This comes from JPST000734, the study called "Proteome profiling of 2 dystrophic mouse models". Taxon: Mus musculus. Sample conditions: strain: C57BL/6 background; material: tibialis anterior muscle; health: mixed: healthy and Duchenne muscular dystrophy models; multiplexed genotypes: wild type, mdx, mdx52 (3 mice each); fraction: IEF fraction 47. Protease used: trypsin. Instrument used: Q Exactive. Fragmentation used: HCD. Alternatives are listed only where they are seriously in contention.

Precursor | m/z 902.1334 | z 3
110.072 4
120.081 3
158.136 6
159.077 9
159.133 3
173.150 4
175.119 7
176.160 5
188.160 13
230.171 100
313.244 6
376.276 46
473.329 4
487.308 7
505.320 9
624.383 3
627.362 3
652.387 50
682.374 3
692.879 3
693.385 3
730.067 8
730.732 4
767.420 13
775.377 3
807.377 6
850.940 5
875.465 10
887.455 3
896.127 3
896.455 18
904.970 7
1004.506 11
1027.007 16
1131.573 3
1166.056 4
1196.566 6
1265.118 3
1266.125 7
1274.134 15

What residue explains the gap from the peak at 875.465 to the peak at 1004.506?
gap=129.041; residue=glutamate (E); residue mass=129.043

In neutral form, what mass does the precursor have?
2703.378 Da, i.e. (m/z − 1.00728) × 3.

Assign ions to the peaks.
  376.276 y1
  505.320 y2
  652.387 y3
  767.420 y4
  896.455 y5
  627.362 y6²⁺
  692.879 y7²⁺
  850.940 y10²⁺
  159.077 b2
  875.465 b6
  1004.506 b7
  904.970 b12²⁺
  1027.007 b14²⁺
  487.308 y2-H2O
  896.127 p-H2O³⁺
  120.081 imm. F
  230.171 cleaved tag
  693.385 y7²⁺ isotope

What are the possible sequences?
{"SAETEK(tmt)EMANMK(tmt)EDFEK(tmt)": "99%"}

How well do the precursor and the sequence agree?
Error in ppm: +2.9 (calculated m/z 902.1307).

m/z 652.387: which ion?
At m/z 652.387: y3, corresponding to the last 3 residues (FEK), charge 1+.

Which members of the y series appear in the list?
y1, y2, y3, y4, y5, y6, y7 and y10.